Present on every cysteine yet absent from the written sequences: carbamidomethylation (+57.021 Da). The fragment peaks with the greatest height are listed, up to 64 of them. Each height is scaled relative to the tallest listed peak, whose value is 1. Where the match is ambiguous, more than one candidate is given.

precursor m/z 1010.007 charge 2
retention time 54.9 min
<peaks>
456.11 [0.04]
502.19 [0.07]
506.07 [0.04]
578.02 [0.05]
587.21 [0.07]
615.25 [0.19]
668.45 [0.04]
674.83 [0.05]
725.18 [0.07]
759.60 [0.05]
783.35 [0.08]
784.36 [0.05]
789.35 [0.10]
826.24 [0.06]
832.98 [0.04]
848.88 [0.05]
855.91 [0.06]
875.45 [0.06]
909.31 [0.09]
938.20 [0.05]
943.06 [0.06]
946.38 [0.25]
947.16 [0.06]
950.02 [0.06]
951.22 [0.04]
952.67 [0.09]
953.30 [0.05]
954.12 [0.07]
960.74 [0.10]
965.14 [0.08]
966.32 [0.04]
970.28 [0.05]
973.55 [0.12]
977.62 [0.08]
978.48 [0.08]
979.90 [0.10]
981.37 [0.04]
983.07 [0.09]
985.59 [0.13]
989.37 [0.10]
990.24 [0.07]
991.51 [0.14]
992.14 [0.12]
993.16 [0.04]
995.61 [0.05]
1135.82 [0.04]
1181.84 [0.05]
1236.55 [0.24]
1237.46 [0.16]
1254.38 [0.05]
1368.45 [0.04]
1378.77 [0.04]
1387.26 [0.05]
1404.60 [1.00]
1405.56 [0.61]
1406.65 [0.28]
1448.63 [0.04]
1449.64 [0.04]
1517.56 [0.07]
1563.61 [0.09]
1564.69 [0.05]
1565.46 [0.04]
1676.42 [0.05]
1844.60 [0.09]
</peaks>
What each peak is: y(7) at 725.18; y(8) at 826.24; y(12) at 1236.55; y(14) at 1404.60; y(15) at 1517.56; y(18)^2 at 953.30; b(4) at 502.19; b(5) at 615.25; b(7) at 783.35; a(5) at 587.21; b(7) isotope at 784.36; y(12) isotope at 1237.46; y(14) isotope at 1405.56
Peptide matches:
1. IMEQIPAPAQNTFSASSAR	99%
Modifications: none
Calculated mass: 2017.9891 Da
Intensity explained: 42%
Bonds covered: 6 of 18
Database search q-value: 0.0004
Order not fixed by the main ion series: M2-Q4, P6-A7, P8-N11, F13-R19

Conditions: The digestion used trypsin. Fragmentation | CID. Expect fragment mass errors of up to 0.5 m/z.